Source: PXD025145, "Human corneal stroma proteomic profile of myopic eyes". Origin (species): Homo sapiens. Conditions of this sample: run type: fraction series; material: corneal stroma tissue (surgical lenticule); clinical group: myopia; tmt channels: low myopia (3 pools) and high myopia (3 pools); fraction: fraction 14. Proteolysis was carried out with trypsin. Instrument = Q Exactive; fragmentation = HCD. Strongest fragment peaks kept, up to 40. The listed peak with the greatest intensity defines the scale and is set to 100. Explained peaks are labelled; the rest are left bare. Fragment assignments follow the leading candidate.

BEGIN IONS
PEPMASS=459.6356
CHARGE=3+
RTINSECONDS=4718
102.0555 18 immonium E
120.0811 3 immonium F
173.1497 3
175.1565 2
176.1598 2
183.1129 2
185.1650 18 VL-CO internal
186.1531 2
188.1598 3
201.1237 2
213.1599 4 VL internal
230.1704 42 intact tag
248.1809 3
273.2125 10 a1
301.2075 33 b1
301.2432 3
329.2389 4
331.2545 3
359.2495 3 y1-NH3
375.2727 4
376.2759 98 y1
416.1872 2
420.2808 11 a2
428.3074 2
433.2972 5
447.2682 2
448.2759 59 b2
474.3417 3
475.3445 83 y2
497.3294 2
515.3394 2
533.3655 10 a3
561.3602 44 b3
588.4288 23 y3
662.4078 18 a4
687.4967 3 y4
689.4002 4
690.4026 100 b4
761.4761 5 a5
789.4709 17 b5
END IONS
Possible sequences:
1. (tmt)-AFLEVLVK(tmt) (0.99)
Chemical formula: C61[13C]8H115N11[15N]2O15; Intensity explained: 92%; Cleavages seen: 7 of 7; Order taken from the database: none